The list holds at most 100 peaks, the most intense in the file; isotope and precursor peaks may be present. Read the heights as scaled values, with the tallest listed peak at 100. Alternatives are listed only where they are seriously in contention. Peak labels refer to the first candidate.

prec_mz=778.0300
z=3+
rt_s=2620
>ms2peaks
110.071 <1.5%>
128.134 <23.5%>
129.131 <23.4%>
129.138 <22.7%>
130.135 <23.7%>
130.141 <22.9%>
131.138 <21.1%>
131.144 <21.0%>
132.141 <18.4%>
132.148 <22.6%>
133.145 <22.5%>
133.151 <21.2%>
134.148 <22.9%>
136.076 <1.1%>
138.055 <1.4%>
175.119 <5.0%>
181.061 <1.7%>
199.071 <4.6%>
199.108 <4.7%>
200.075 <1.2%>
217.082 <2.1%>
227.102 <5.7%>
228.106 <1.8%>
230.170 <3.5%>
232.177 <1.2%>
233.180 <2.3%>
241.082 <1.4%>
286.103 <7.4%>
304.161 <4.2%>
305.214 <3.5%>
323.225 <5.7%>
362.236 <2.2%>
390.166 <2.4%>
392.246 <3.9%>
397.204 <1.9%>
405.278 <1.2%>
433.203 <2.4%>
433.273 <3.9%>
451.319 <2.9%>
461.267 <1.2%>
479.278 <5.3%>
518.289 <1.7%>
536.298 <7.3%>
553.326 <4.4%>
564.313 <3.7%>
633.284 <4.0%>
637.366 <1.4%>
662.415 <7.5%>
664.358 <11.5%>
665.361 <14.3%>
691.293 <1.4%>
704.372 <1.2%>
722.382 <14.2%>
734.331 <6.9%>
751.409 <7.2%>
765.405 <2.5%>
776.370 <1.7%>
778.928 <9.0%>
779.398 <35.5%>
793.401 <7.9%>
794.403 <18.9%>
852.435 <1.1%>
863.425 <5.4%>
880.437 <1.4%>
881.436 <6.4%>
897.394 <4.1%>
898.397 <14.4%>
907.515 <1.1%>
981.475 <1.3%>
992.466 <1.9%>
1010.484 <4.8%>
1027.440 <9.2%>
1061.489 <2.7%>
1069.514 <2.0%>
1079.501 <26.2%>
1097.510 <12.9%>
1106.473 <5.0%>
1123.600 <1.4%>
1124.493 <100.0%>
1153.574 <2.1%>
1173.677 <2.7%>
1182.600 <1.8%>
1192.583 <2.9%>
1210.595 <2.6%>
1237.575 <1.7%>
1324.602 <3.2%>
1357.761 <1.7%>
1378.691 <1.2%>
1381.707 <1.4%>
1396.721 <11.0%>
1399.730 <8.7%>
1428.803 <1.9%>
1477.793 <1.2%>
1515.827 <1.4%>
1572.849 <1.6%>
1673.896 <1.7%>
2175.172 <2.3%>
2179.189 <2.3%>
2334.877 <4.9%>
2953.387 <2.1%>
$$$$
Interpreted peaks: tag reporter 128.134; tag reporter 129.131; tag reporter 129.138; tag reporter 130.135; tag reporter 130.141; tag reporter 131.138; tag reporter 131.144; tag reporter 132.141; tag reporter 132.148; tag reporter 133.145; tag reporter 133.151; tag reporter 134.148; Y immonium 136.076; y_1+ 175.119; y_2+ 304.161; whole tag 305.214; int(PEY) 390.166; b_1+ 392.246; y_3+ 433.203; b_2-H2O+ 461.267; b_2+ 479.278; b_3-H2O+ 518.289; b_3+ 536.298; y_5+ 633.284; b_4+ 664.358; int(PEYTAE) 691.293; y_6+ 734.331; a_5+ 765.405; b_5-NH3+ 776.370; b_5+ 793.401; a_6+ 852.435; b_6+ 880.437; y_7+ 897.394; y_9-NH3+ 1106.473
Call: (tmtpro)-SSGQESESIPEYTAEEER
Confidence: 0.99
Chemical formula: C90[13C]7H151N23[15N]2O41
Bonds covered: 12 of 17
Neutral mass: 2331.068 Da
Residues the ladder does not order: E7-E11, A14-E15

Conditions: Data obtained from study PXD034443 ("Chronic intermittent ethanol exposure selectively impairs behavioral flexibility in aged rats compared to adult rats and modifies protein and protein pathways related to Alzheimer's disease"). Sample species: Rattus norvegicus. Sample details: material: hippocampus; time: aged (70 weeks old at start); tmt mix: ethanol gavage and water gavage rats; fraction: 21. The protease used was trypsin. MS used: Q Exactive HF.